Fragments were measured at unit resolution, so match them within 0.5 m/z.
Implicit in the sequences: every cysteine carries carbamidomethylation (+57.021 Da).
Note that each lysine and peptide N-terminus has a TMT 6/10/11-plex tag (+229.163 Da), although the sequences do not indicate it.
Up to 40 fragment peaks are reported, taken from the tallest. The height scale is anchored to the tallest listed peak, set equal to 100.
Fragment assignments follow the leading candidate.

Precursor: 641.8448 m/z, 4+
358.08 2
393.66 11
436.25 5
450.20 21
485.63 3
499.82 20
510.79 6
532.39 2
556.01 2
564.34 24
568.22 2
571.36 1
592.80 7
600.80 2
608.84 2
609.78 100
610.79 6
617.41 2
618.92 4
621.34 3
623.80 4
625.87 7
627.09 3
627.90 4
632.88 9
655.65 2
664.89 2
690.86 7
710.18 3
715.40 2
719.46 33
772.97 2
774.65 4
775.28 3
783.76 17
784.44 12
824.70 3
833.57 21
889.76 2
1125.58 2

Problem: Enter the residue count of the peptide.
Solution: Residues: 19.

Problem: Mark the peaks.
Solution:
510.79,y5^2
618.92,y7^2
690.86,y9^2
719.46,y10^2
783.76,y11^2
833.57,y12^2
393.66,b6^2
450.20,b7^2
499.82,b8^2
564.34,b9^2
592.80,b10^2
772.97,b14^2

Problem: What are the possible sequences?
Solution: M(ox)GHSGAIVEGSGTDAESKK - 0.99

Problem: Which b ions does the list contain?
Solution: b6, b7, b8, b9, b10 and b14.

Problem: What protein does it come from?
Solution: Succinate--CoA ligase [ADP-forming] subunit alpha, mitochondrial (LSC1, P53598), residues 282 to 300.